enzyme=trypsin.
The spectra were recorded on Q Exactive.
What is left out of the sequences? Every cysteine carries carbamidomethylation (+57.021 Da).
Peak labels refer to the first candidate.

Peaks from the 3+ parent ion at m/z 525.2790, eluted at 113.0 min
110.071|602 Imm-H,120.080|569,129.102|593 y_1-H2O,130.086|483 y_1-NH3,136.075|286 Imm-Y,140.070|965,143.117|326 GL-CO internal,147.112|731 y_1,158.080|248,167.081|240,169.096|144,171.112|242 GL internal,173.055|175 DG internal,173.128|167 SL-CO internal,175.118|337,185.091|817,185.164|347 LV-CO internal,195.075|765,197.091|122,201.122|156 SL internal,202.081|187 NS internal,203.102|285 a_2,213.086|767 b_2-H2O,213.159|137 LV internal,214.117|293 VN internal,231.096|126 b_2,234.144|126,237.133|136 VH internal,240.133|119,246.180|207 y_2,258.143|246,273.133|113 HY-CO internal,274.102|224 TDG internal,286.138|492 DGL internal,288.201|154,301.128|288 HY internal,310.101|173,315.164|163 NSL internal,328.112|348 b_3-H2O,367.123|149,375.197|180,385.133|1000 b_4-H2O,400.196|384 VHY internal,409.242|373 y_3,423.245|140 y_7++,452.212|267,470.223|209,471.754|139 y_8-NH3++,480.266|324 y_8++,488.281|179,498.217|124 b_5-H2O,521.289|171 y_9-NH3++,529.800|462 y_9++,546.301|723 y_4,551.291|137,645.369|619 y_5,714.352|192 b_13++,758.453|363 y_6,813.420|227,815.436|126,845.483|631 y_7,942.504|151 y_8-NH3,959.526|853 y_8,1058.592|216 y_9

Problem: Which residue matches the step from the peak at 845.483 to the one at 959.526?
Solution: The distance between the peaks is 114.043, which fits the residue mass of asparagine (N), 114.043.

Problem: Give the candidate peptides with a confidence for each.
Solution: {"ETDGLVNSLVHYVK": 0.99}

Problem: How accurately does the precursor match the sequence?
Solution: Theoretical m/z 525.2789; mass error +0.3 ppm.

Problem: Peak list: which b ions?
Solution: b2 and b13.